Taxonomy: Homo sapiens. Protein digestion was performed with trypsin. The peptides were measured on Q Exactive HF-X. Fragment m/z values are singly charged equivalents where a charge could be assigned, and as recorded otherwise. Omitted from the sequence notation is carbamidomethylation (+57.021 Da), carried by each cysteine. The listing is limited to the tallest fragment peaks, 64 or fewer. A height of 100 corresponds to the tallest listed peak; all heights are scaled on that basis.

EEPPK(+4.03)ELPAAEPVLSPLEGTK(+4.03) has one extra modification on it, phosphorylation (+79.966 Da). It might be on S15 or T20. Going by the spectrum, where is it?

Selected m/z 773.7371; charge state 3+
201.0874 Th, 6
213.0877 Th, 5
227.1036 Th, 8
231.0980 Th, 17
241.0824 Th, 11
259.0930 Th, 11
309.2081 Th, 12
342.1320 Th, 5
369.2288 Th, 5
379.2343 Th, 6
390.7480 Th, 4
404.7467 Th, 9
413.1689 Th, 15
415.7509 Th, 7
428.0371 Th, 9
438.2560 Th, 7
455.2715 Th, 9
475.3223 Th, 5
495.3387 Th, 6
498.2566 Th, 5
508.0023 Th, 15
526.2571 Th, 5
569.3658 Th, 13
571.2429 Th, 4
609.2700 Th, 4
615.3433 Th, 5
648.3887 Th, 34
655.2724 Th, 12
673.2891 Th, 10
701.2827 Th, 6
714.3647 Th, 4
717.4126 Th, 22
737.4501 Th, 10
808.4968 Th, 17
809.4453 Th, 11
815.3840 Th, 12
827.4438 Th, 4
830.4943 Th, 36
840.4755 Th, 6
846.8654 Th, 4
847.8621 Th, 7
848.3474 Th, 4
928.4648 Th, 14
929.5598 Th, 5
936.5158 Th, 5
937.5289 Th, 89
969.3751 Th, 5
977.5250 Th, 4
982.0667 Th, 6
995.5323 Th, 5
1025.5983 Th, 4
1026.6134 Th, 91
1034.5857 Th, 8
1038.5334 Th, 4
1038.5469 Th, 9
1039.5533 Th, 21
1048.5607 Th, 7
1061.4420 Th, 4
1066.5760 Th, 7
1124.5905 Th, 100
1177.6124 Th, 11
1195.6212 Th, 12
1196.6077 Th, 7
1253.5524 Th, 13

Modification at S15 explains y3 at 309.2081, y4 at 438.2560 and y6 at 648.3887; modification at T20 does not. The modification is placed on S15, which gives EEPPK(+4.03)ELPAAEPVLS(+79.97)PLEGTK(+4.03).

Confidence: 99%
Interpreted peaks:
309.2081	y3
438.2560	y4
648.3887	y6
815.3840	y7
928.4648	y8
1124.5905	y10
259.0930	b2
714.3647	b6
827.4438	b7
995.5323	b9
1066.5760	b10
1195.6212	b11
717.4126	y7-98
830.4943	y8-98
415.7509	y8-98^2
929.5598	y9-98
1026.6134	y10-98
982.0667	y19-98^2
241.0824	b2-18
809.4453	b7-18
977.5250	b9-18
1048.5607	b10-18
1177.6124	b11-18
231.0980	a2
201.0874	internal AE
227.1036	internal EP
498.2566	internal PLEGT